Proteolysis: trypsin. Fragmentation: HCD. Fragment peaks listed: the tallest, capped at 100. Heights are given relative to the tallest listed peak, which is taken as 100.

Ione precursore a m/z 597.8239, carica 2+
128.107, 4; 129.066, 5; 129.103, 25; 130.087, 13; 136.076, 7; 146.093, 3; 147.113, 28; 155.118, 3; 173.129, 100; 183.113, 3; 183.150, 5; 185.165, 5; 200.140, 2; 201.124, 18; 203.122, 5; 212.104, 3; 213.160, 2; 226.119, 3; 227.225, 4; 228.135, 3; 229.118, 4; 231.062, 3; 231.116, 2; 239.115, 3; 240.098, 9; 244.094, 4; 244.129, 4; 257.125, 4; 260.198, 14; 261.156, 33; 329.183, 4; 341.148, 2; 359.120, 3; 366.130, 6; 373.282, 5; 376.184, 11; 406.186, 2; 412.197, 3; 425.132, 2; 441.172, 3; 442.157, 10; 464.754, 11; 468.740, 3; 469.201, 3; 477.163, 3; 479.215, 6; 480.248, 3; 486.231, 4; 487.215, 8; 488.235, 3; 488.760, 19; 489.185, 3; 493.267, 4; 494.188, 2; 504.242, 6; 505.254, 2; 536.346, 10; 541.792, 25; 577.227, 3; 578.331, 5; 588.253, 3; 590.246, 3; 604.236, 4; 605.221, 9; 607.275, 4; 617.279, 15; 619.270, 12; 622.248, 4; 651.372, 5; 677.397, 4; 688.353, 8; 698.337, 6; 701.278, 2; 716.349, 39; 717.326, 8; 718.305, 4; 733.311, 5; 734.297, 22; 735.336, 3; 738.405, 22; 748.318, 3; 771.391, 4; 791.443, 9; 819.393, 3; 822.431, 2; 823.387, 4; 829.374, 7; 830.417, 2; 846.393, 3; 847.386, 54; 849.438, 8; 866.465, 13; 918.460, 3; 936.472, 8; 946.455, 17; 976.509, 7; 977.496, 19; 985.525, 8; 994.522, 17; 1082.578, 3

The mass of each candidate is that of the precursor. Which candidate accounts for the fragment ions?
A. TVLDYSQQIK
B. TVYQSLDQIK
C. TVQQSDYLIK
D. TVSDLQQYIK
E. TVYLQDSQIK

TVQQSDYLIK (C). Counting the matched b and y ions gives 4 for A, 4 for B, 10 for C, 4 for D and 4 for E.

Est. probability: 0.99
Ion assignments: 129.103: y1-18 | 130.087: y1-17 | 136.076: Imm-Y | 147.113: y1 | 173.129: a2 | 183.113: b2-18 | 201.124: b2 | 260.198: y2 | 329.183: b3 | 366.130: int. SDY | 373.282: y3 | 479.215: int. SDYL | 488.760: y8-18^2 | 494.188: int. QSDY | 536.346: y4 | 651.372: y5 | 738.405: y6 | 849.438: y7-17 | 866.465: y7 | 976.509: y8-18 | 977.496: y8-17 | 994.522: y8